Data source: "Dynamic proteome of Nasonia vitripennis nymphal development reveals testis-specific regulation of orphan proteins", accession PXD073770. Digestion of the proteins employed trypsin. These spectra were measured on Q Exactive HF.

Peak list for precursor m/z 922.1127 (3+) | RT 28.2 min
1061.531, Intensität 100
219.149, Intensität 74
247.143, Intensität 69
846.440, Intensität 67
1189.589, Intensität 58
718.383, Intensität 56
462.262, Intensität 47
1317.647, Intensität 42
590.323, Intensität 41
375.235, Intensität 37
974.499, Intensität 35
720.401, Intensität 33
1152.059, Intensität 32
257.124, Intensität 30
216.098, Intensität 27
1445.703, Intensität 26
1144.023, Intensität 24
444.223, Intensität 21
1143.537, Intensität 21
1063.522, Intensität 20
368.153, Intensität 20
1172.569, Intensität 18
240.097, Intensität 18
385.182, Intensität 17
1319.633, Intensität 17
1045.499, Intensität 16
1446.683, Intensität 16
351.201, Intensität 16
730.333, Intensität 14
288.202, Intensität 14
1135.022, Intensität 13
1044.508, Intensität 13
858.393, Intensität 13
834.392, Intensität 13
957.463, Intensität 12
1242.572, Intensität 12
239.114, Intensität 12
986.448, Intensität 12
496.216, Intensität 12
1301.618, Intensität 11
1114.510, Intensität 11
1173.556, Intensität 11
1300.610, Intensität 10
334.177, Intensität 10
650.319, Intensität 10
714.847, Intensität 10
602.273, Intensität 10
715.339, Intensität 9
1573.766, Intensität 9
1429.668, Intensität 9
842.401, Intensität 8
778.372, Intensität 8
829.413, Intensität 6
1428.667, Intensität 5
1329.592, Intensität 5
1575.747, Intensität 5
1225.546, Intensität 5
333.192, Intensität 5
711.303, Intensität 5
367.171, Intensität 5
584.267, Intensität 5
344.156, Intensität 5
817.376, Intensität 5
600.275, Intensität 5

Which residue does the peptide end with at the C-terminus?
R, arginine.

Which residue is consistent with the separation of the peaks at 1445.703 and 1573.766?
The distance between the peaks is 128.063, which fits the residue mass of glutamine (Q), 128.059.

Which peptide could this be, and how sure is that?
FVSQPSSTTQQQQQQSQQQQSSIR
Estimated confidence: secure
Lower-ranked matches: none found

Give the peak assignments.
216.098 -> int SQ; 219.149 -> a2; 247.143 -> b2; 257.124 -> int QQ; 288.202 -> y2; 334.177 -> b3; 344.156 -> int QQS; 375.235 -> y3; 385.182 -> int QQQ; 444.223 -> b4-H2O; 462.262 -> y4; 590.323 -> y5; 602.273 -> int PSSTTQ; 650.319 -> y11-H2O^2; 714.847 -> y12-NH3^2; 715.339 -> b7-H2O; 718.383 -> y6; 817.376 -> b8-NH3; 829.413 -> y7-NH3; 834.392 -> b8; 846.440 -> y7; 974.499 -> y8; 1044.508 -> y9-NH3; 1045.499 -> b10-H2O; 1061.531 -> y9; 1143.537 -> y20-NH3^2; 1152.059 -> y20^2; 1172.569 -> y10-NH3; 1173.556 -> b11-H2O; 1189.589 -> y10; 1300.610 -> y11-NH3; 1301.618 -> b12-H2O; 1317.647 -> y11; 1428.667 -> y12-NH3; 1429.668 -> b13-H2O; 1445.703 -> y12; 1573.766 -> y13; 1575.747 -> b14